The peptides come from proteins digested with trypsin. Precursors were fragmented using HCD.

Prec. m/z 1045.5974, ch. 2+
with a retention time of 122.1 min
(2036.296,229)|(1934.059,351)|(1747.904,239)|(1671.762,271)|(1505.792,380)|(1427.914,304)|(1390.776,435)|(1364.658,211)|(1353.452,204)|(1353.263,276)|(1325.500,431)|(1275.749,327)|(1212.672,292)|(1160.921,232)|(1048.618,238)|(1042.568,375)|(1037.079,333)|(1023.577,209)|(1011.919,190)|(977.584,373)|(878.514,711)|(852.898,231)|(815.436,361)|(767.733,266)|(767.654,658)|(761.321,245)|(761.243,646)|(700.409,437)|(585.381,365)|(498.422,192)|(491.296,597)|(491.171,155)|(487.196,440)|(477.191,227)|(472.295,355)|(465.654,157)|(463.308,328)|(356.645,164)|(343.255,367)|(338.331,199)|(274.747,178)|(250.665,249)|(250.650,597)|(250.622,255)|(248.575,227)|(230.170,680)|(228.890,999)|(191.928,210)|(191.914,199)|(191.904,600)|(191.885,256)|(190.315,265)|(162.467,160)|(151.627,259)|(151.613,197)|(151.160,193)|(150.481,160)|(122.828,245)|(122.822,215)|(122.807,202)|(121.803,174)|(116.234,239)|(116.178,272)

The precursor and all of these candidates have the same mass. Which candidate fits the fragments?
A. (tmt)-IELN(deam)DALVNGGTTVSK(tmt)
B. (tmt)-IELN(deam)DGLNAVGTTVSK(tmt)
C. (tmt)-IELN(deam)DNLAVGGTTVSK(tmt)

C = (tmt)-IELN(deam)DNLAVGGTTVSK(tmt). The matched b and y ions number 12 for A, 10 for B and 14 for C.

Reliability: very strong
Marked peaks:
y2: 463.31
y7: 878.51
y8: 977.58
y9: 1048.62
y11: 1275.75
y12: 1390.78
y13: 1505.79
b1: 343.26
b2: 472.30
b3: 585.38
b4: 700.41
b5: 815.44
b7: 1042.57
b9: 1212.67
precursor-NH3++: 1037.08
intact tag: 230.17